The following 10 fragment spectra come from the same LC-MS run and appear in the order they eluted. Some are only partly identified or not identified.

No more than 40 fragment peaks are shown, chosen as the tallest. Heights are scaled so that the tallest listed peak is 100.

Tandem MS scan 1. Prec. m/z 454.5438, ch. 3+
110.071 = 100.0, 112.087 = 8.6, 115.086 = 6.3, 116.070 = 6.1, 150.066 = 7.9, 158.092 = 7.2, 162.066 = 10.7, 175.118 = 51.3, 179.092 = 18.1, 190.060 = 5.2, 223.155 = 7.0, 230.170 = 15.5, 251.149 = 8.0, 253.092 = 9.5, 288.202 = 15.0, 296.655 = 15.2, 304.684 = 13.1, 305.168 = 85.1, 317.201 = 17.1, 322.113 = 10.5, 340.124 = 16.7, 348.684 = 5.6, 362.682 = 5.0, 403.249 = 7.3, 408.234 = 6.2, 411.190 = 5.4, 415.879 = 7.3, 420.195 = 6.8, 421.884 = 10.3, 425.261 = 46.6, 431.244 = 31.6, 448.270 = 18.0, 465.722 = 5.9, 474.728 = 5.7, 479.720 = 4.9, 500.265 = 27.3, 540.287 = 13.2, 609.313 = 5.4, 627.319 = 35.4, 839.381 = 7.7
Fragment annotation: 110.071 is imm(H), 112.087 is imm(R-NH3), 158.092 is y1-NH3, 175.118 is y1, 223.155 is int. HI-CO, 230.170 is cleaved tag, 251.149 is int. HI, 253.092 is int. DH, 288.202 is y2, 317.201 is b1, 322.113 is int. HSD-H2O, 340.124 is int. HSD, 362.682 is b5-H3PO4^2, 403.249 is a2, 408.234 is y3-NH3, 420.195 is b6-H3PO4^2, 421.884 is p-H3PO4^3, 425.261 is y3, 431.244 is b2, 500.265 is b3-H3PO4, 540.287 is y4, 609.313 is y5-H2O, 627.319 is y5, 839.381 is b6-H3PO4
Proposed sequence: (tmt)-SNS(ph)HSDHIR
ID confidence: 99%

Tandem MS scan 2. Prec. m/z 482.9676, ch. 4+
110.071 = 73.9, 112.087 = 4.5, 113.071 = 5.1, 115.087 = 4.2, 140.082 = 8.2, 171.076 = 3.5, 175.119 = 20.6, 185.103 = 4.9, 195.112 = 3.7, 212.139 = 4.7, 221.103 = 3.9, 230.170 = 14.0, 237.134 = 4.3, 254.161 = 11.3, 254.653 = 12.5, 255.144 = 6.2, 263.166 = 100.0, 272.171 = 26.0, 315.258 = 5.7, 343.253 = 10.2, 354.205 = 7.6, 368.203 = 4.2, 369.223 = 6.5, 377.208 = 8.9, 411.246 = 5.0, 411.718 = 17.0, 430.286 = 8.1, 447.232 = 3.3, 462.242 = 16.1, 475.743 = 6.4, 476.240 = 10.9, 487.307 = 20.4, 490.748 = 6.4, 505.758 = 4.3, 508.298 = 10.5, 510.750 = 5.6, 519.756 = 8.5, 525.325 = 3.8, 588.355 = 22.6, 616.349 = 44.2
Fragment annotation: 110.071 is imm(H), 112.087 is imm(R-NH3), 175.119 is y1, 230.170 is cleaved tag, 254.161 is y2-H2O, 254.653 is y4-NH3^2, 255.144 is y2-NH3, 263.166 is y4^2, 272.171 is y2, 315.258 is a1, 343.253 is b1, 368.203 is b5-H2O^2, 377.208 is b5^2, 411.246 is y3-NH3, 411.718 is b6-H3PO4^2, 430.286 is b2, 476.240 is b7-H3PO4^2, 487.307 is b3, 508.298 is y4-NH3, 519.756 is b8-H3PO4^2, 525.325 is y4, 588.355 is a4, 616.349 is b4
Proposed sequence: (tmt)-LSGEHS(ph)ESST(ph)PRPR
ID confidence: 80%
Alternatives: (tmt)-LSGEHSES(ph)ST(ph)PRPR, probability 5%; (tmt)-LSGEHS(ph)ESS(ph)TPRPR, probability 5%
The doubt is over which residue is modified.

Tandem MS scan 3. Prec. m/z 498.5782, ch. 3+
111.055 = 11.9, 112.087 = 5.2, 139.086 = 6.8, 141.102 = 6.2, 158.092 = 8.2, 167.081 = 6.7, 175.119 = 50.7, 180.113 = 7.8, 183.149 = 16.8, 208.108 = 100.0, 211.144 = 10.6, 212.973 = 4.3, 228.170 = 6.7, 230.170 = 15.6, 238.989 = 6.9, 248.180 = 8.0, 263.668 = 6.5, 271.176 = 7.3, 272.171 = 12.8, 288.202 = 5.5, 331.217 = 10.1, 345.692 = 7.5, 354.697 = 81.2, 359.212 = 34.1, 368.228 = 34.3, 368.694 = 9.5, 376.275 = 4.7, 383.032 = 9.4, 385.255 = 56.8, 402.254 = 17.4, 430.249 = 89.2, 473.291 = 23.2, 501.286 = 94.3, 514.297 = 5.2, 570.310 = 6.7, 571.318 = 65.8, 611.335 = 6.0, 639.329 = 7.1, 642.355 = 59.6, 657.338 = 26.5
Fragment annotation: 112.087 is imm(R-NH3), 158.092 is y1-NH3, 175.119 is y1, 183.149 is int. PL-CO, 211.144 is int. PL, 230.170 is cleaved tag, 271.176 is y2-NH3, 288.202 is y2, 331.217 is a1, 359.212 is b1, 368.228 is y3-NH3, 385.255 is y3, 402.254 is a2, 430.249 is b2, 473.291 is a3, 501.286 is b3, 514.297 is y4, 570.310 is b4-H2O, 571.318 is y5, 642.355 is y6, 657.338 is b5-H3PO4
Proposed sequence: (tmt)-EAASS(ph)PAGEPLR
ID confidence: 75%
Alternatives: (tmt)-EAAS(ph)SPAGEPLR, probability 25%
The doubt is over which residue is modified.

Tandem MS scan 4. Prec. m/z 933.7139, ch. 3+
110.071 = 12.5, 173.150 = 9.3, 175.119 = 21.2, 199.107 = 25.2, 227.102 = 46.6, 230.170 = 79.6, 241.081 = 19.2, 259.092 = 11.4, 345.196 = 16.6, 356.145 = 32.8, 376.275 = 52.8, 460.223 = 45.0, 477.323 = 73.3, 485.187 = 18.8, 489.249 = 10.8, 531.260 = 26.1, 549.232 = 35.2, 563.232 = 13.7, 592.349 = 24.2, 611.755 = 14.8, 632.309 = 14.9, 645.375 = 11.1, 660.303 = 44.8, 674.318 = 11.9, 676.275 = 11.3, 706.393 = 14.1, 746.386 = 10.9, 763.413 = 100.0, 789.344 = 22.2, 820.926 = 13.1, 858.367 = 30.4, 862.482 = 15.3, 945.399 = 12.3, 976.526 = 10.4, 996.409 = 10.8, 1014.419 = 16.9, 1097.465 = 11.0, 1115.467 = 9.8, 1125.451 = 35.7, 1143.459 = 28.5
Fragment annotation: 199.107 is int. EP-CO, 227.102 is int. EP, 230.170 is cleaved tag, 241.081 is int. EE-H2O, 259.092 is int. EE, 345.196 is b1, 356.145 is int. EPE, 376.275 is y1, 460.223 is b2, 477.323 is y2, 485.187 is int. EPEE, 531.260 is b3, 592.349 is y3, 632.309 is a4, 660.303 is b4, 706.393 is y4, 746.386 is y5-NH3, 763.413 is y5, 789.344 is b5, 858.367 is b6-H3PO4, 862.482 is y6, 945.399 is b7-H3PO4, 976.526 is y7
Proposed sequence: (tmt)-DDAEES(ph)SS(ph)EPEEENVGNDTK(tmt)
ID confidence: 70%
Alternatives: (tmt)-DDAEESS(ph)S(ph)EPEEENVGNDTK(tmt), probability 25%
The doubt is over which residue is modified.

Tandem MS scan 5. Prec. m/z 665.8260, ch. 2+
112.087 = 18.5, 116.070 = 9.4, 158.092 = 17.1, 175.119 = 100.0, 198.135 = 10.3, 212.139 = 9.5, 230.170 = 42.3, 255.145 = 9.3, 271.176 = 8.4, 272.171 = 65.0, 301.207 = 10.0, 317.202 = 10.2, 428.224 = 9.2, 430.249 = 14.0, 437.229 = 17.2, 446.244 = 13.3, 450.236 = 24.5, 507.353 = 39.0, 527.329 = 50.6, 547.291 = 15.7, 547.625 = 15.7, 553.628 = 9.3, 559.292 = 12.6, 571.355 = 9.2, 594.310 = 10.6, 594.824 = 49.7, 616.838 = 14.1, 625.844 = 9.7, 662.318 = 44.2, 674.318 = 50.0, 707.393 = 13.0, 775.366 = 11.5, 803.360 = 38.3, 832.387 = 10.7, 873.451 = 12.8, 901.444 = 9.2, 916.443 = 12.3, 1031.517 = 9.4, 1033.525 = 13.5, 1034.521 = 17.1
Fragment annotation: 112.087 is imm(R-NH3), 158.092 is y1-NH3, 175.119 is y1, 230.170 is cleaved tag, 271.176 is y2-NH3, 317.202 is b1, 446.244 is b2, 547.291 is b3, 571.355 is y5-H3PO4, 616.838 is p-H3PO4^2, 662.318 is b4, 832.387 is b6-H3PO4
Proposed sequence: (tmt)-SETDTS(ph)LIR
ID confidence: 65%
Alternatives: (tmt)-SETDT(ph)SLIR, probability 30%
The doubt is over which residue is modified.

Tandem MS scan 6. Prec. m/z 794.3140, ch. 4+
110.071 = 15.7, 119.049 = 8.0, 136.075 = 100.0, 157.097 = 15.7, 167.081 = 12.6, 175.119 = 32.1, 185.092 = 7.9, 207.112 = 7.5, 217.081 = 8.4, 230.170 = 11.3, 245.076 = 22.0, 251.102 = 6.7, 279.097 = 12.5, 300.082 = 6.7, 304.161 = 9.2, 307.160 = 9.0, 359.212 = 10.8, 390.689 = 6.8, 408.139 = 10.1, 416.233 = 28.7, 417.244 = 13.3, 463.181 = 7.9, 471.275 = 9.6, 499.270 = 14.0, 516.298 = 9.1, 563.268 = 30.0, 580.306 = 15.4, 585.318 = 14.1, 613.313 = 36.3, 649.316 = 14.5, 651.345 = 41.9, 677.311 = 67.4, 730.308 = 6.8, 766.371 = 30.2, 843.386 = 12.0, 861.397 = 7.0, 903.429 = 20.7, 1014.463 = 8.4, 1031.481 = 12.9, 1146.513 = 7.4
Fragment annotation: 110.071 is imm(H), 136.075 is imm(Y), 157.097 is int. PS-CO, 167.081 is int. PS-H2O, 175.119 is y1, 185.092 is int. PS, 217.081 is int. DE-CO, 230.170 is cleaved tag, 245.076 is int. DE, 251.102 is int. SY, 279.097 is int. YD, 304.161 is y2, 359.212 is b1, 408.139 is int. YDE, 416.233 is b2, 417.244 is y3, 463.181 is int. PSYD, 499.270 is b3-CH4SO, 563.268 is b3, 580.306 is y4, 613.313 is b4-CH4SO, 649.316 is a4, 651.345 is y5, 677.311 is b4, 730.308 is y12-H3PO4^2, 766.371 is y6, 843.386 is b6-H2O, 861.397 is b6, 903.429 is y7, 1014.463 is y8-NH3, 1031.481 is y8, 1146.513 is y9
Proposed sequence: (tmt)-EGM(ox)NPSYDEYADS(ph)DEDQHDAYLER
ID confidence: 95%

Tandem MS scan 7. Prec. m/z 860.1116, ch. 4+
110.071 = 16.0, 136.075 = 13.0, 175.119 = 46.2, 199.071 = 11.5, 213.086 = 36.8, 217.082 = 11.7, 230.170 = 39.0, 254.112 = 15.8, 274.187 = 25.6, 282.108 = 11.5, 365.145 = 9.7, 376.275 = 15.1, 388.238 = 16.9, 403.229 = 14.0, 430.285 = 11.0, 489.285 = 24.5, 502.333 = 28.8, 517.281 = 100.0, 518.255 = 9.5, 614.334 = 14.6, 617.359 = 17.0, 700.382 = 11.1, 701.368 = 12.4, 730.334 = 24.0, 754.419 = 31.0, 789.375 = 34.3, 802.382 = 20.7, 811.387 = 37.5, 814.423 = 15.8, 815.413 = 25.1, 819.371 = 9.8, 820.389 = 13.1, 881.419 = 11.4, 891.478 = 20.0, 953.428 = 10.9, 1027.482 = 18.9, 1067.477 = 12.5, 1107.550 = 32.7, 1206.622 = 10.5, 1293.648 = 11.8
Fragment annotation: 110.071 is imm(H), 136.075 is imm(Y), 175.119 is y1, 199.071 is int. SE-H2O, 217.082 is int. SE, 230.170 is cleaved tag, 365.145 is int. NYS, 388.238 is b2, 489.285 is a3, 502.333 is y4, 517.281 is b3, 614.334 is b4, 617.359 is y5, 701.368 is b5, 754.419 is y6, 820.389 is y14-H3PO4^2, 891.478 is y7, 1107.550 is y9, 1206.622 is y10, 1293.648 is y11
Proposed sequence: (tmt)-GTEPST(ph)DGETSEAES(ph)NYSVSEHHDTILR
ID confidence: 30%
Alternatives: (tmt)-GTEPSTDGETS(ph)EAES(ph)NYSVSEHHDTILR, probability 20%; (tmt)-GTEPSTDGET(ph)SEAES(ph)NYSVSEHHDTILR, probability 15%
The doubt is over which residue is modified.

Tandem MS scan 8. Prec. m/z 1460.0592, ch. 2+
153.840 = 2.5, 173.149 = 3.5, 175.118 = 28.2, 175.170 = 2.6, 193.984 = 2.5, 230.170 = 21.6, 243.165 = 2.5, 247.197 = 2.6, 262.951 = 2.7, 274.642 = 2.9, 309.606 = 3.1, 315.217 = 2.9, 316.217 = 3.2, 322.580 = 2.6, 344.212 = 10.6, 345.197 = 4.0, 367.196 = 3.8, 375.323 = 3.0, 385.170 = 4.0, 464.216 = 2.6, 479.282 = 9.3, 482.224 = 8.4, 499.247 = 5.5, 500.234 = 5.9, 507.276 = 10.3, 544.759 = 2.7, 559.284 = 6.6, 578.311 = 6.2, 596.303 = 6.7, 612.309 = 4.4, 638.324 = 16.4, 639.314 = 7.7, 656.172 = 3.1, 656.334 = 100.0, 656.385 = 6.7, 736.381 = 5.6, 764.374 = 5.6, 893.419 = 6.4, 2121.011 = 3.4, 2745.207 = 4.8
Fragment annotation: 175.118 is y1, 230.170 is cleaved tag, 316.217 is a1, 344.212 is b1, 367.196 is int. PPAT, 385.170 is int. PATD, 479.282 is a2, 482.224 is int. PPATD, 507.276 is b2, 559.284 is y5, 578.311 is b3, 638.324 is y6-H2O, 639.314 is y6-NH3, 656.334 is y6, 736.381 is a5, 764.374 is b5, 893.419 is b6
Proposed sequence: (tmt)-NYAGEEEEEGS(ph)GSS(ph)EGFDPPATDR
ID confidence: 35%
Alternatives: (tmt)-NYAGEEEEEGSGS(ph)S(ph)EGFDPPATDR, probability 30%; (tmt)-NYAGEEEEEGS(ph)GS(ph)SEGFDPPATDR, probability 25%
The doubt is over which residue is modified.

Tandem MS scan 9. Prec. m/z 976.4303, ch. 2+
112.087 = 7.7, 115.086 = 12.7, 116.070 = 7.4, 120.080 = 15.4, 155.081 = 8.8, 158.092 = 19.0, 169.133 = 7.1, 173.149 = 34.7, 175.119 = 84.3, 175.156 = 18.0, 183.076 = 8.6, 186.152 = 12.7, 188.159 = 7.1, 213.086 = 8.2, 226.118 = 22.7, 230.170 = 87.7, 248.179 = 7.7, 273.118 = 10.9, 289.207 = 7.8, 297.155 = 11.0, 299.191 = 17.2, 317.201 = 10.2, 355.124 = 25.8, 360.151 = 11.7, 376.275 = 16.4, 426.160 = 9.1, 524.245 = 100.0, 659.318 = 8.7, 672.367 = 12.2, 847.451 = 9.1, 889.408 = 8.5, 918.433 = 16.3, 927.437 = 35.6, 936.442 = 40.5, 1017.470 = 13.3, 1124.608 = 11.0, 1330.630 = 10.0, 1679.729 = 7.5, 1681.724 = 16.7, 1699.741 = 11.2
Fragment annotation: 112.087 is imm(R-NH3), 120.080 is imm(F), 158.092 is y1-NH3, 175.119 is y1, 230.170 is cleaved tag, 273.118 is y2-NH3, 289.207 is a1, 317.201 is b1, 360.151 is y3-NH3, 524.245 is y4, 659.318 is b5-H3PO4, 889.408 is b7-H3PO4, 927.437 is p-H3PO4^2, 1017.470 is b8-H3PO4, 1330.630 is b11-H3PO4, 1679.729 is b14-H3PO4
Proposed sequence: (tmt)-SSGS(ph)ETEQVVDFSDR
ID confidence: 30%
Alternatives: (tmt)-SS(ph)GSETEQVVDFSDR, probability 25%; (tmt)-SSGSET(ph)EQVVDFSDR, probability 20%; (tmt)-S(ph)SGSETEQVVDFSDR, probability 15%
The doubt is over which residue is modified.

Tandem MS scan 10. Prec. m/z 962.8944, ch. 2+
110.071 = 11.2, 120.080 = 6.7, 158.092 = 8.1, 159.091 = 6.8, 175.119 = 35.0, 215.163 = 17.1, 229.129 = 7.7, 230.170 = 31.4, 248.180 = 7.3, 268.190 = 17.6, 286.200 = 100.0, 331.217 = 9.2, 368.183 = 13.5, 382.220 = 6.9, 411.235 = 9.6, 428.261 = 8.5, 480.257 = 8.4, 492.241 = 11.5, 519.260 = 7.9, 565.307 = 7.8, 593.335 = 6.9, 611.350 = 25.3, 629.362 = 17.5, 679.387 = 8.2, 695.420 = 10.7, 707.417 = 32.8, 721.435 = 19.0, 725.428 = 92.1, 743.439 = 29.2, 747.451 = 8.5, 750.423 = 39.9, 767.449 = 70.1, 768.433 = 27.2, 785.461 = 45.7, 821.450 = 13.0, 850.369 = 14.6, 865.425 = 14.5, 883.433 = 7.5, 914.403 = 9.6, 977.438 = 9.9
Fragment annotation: 120.080 is imm(F), 158.092 is y1-NH3, 159.091 is imm(W), 175.119 is y1, 230.170 is cleaved tag, 331.217 is a1, 492.241 is y4, 850.369 is y7, 977.438 is b7-H3PO4
Proposed sequence: (tmt)-EGS(ph)TEFDWGDETSR
ID confidence: 30%
Alternatives: (tmt)-EGST(ph)EFDWGDETSR, probability 30%
The doubt is over which residue is modified.

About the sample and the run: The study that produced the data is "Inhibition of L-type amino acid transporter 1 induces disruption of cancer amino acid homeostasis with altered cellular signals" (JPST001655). Sample: Homo sapiens. Phosphoproteomics of three human biliary tract cancer cell lines treated briefly with the LAT1 inhibitor JPH203 versus untreated controls. Cells were treated for 15 or 30 minutes to find immediate phosphorylation signaling changes. Recorded for this sample: material: biliary tract cancer cells; strain: KKU-100; time: 15 min; extract: Fe(III)-IMAC phosphopeptide enrichment. The enzyme used for digestion was trypsin. The mass spectrometer was Q Exactive.